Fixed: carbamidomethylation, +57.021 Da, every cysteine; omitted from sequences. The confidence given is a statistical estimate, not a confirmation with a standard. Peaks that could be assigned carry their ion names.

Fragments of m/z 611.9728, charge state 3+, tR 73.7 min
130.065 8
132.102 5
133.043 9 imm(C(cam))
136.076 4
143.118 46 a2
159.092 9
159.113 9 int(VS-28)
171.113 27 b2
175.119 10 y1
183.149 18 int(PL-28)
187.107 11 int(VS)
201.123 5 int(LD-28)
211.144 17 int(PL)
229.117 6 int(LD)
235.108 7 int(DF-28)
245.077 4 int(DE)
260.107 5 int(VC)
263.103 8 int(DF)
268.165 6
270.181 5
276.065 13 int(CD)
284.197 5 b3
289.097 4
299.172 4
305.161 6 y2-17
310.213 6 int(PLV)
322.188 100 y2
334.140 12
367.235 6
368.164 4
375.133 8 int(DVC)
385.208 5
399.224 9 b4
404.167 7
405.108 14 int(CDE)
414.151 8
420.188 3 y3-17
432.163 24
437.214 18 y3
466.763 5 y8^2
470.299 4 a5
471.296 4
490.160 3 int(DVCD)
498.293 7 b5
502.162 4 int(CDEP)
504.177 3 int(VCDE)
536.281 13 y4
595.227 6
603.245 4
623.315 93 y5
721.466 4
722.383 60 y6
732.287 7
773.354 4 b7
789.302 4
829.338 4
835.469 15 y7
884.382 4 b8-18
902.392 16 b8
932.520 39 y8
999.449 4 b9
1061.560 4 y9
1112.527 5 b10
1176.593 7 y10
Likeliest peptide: GILDVCDEPLVSVDFR
Estimated confidence: high, 99%
Mods: only the fixed ones | Mass error: -0.7 ppm | Bonds covered: 14 of 15 | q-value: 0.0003

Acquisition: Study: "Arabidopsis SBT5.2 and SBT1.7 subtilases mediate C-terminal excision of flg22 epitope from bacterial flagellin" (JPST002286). Conditions of this sample: organism: Arabidopsis thaliana; strain: Columbia; material: leaf apoplastic fluid; genotype: wild type; extract: Lys-C/trypsin digest. Proteolytic enzyme: trypsin. Acquisition: HCD on Q Exactive.